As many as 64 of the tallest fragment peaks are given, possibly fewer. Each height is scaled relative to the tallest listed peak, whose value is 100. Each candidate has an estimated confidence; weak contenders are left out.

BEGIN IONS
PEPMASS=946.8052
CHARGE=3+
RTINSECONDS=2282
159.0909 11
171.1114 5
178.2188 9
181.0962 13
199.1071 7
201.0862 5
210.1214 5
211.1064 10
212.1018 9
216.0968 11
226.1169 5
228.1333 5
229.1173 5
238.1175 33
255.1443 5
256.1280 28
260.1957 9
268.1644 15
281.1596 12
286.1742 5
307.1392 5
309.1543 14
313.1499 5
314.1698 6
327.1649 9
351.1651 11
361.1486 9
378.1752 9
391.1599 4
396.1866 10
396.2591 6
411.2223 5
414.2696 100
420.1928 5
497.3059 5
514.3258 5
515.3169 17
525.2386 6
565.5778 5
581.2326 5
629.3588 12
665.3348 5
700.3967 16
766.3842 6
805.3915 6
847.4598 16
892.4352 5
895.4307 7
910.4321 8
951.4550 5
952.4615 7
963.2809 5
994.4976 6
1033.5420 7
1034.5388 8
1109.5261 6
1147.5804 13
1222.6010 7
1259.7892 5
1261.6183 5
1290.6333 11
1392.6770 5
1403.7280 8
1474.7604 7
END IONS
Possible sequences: {"GPTASAGQLGATHSQALE(+14.02)NWFANTPGLK": 0.90}
Modifications: methylation on E18 | Precursor error: -5.6 ppm | Intensity explained: 64% | Bond coverage: 13 of 27 | Precursor neutral mass: 2837.394 Da
Fragment assignments: 159.0909 [imm W], 171.1114 [internal LG], 181.0962 [internal PT-H2O], 199.1071 [internal PT], 216.0968 [internal SQ], 228.1333 [a3], 238.1175 [b3-H2O], 256.1280 [b3], 260.1957 [y2], 268.1644 [internal PGL], 309.1543 [b4-H2O], 313.1499 [internal NTP], 327.1649 [b4], 396.1866 [b5-H2O], 396.2591 [y4-H2O], 414.2696 [y4], 497.3059 [y5-H2O], 515.3169 [y5], 629.3588 [y6], 700.3967 [y7], 847.4598 [y8], 994.4976 [b12-H2O], 1033.5420 [y9], 1034.5388 [y9 iso1], 1147.5804 [y10], 1290.6333 [y11], 1403.7280 [y12], 1474.7604 [y13]

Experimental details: The sample was taken from Flavobacterium johnsoniae UW101. Experimental condition: strain: UW101; material: soluble fraction; extract: SDS-PAGE gel bands, trypsin digest. Digestion was done with trypsin. MS instrument: Orbitrap Fusion Lumos.